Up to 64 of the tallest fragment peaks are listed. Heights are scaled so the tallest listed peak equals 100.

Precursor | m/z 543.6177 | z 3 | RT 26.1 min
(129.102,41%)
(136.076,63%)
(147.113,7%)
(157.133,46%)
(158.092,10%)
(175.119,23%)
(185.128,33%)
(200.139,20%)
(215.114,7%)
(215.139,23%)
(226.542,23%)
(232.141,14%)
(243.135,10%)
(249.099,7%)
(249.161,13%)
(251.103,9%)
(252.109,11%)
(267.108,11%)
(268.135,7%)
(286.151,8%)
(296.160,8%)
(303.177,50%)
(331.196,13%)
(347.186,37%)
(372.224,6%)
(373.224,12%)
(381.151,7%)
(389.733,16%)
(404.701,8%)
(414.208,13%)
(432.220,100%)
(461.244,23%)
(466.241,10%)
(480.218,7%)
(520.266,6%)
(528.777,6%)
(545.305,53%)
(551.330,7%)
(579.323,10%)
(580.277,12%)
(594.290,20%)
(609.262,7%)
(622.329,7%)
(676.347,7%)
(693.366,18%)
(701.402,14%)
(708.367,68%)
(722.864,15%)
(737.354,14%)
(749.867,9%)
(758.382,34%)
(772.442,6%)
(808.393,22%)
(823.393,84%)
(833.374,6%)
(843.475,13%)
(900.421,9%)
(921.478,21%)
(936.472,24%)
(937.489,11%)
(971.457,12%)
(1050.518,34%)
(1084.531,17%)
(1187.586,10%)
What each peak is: y1 (175.119) | y2 (232.141) | y3 (303.177) | y4 (432.220) | y5 (545.305) | y6 (708.367) | y7 (823.393) | y8 (936.472) | y9 (1050.518) | y10 (1187.586) | y10^2 (594.290) | y12^2 (722.864) | y13^2 (758.382) | b2 (185.128) | b5 (579.323) | b6 (693.366) | b6^2 (347.186) | b8 (921.478) | b8^2 (461.244) | b9 (1084.531) | y1-NH3 (158.092) | y2-NH3 (215.114) | y3-NH3 (286.151) | y4-H2O (414.208) | y13-NH3^2 (749.867) | b6-NH3 (676.347) | a2 (157.133) | a5 (551.330) | internal AK (200.139) | internal IE-CO (215.139) | internal IE (243.135) | internal EH-H2O (249.099) | internal HN (252.109) | internal EH (267.108) | internal EHN (381.151) | internal AKEH (466.241) | internal HNID (480.218) | immonium Y (136.076)
Suggested sequence: IAKEHNIDYIEAGR (confidence 0.99)
PTMs: none
Formula: C71H113N21O23
Calculated mass: 1627.8318 Da
Cleavages seen: 12 of 13
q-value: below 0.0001
Protein match: D-ornithine 4,5-aminomutase S subunit (Ferpe_1993, H9UEU8)
Position in protein: 89-102
Species: Fervidobacterium pennivorans
Measured neutral mass: 1627.831 Da

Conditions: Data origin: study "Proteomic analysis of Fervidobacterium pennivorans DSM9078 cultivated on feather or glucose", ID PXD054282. In terms of species, the sample is from Fervidobacterium pennivorans DSM 9078. Sample conditions: strain: DSM 9078; genome: CP003260. The peptides result from digestion with trypsin. The peptides were measured on Orbitrap Exploris 480.